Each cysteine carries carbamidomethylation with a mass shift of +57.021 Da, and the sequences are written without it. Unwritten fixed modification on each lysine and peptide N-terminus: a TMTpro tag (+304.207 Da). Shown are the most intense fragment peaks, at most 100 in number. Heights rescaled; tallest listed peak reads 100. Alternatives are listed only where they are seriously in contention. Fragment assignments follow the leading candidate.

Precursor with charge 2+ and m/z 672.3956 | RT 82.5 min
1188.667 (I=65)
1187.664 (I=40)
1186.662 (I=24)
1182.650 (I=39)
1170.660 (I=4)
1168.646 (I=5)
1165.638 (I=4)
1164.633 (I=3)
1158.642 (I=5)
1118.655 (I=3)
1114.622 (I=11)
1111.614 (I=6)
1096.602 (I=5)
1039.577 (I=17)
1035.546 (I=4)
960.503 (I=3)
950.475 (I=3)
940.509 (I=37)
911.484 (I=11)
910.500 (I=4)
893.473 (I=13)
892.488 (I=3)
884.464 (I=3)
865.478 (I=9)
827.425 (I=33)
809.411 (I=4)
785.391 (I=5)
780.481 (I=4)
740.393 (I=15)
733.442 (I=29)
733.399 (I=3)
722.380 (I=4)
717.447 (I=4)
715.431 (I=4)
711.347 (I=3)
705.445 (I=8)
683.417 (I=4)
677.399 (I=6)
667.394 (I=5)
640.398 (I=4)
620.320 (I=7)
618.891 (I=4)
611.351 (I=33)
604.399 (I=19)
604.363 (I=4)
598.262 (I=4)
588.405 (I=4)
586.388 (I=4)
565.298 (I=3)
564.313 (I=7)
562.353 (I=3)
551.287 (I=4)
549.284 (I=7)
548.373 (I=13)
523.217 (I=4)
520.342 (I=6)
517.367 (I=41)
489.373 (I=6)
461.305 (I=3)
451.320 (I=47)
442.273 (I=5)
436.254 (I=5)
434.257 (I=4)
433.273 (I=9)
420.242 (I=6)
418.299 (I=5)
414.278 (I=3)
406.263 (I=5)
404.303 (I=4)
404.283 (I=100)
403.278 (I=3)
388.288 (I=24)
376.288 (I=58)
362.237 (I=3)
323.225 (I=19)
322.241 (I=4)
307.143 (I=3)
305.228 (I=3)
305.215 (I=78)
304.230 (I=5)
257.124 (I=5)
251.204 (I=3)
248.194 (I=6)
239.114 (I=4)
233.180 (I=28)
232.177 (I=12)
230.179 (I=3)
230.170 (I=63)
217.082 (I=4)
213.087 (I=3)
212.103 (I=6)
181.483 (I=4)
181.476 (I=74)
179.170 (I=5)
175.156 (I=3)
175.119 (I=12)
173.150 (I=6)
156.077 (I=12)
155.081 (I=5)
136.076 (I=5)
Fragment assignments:
451.320 y1
940.509 y6
404.283 b1
461.305 b2
562.353 b3
893.473 b6
865.478 y5-H2O
376.288 a1
305.215 cleaved tag
Peptide matches:
1. VGTMAEK (possible)
Measured neutral mass: 1342.777 Da

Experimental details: Organisms in this study: Homo sapiens and Mus musculus. The sample: run type: fraction series; material: hippocampus; tmt channels: wild type and Crbn knockout mice (4 each); fraction: 10. Protease for the digest: trypsin. How were the spectra acquired? On Orbitrap Eclipse, using HCD.